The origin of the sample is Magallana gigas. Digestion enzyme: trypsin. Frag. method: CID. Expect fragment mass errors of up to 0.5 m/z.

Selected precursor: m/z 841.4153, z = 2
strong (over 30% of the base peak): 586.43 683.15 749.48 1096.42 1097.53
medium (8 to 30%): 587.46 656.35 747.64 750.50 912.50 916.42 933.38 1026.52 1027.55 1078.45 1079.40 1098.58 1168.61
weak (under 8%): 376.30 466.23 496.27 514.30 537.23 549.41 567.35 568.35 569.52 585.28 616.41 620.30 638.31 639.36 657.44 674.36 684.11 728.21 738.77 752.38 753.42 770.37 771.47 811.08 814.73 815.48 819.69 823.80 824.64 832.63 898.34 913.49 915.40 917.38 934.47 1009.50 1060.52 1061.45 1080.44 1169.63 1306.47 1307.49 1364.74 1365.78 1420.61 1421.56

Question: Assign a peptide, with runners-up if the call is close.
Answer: TSEPVAANYYPINSR (very high, 99%)

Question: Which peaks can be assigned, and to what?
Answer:
376.30: y3+
586.43: y5+
749.48: y6+
912.50: y7+
1026.52: y8+
1097.53: y9+
1168.61: y10+
1364.74: y12+
683.15: y12++
747.64: y13++
514.30: b5+
585.28: b6+
656.35: b7+
770.37: b8+
933.38: b9+
1096.42: b10+
496.27: b5-H2O+
567.35: b6-H2O+
638.31: b7-H2O+
752.38: b8-H2O+
753.42: b8-NH3+
915.40: b9-H2O+
916.42: b9-NH3+
1078.45: b10-H2O+
1079.40: b10-NH3+
832.63: p-H2O++
587.46: y5+ M+1
639.36: b7-H2O+ M+1
657.44: b7+ M+1
750.50: y6+ M+1
771.47: b8+ M+1
913.49: y7+ M+1
917.38: b9-NH3+ M+1
934.47: b9+ M+1
1027.55: y8+ M+1
1098.58: y9+ M+1
1169.63: y10+ M+1
1365.78: y12+ M+1

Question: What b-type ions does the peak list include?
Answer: b5, b6, b7, b8, b9 and b10.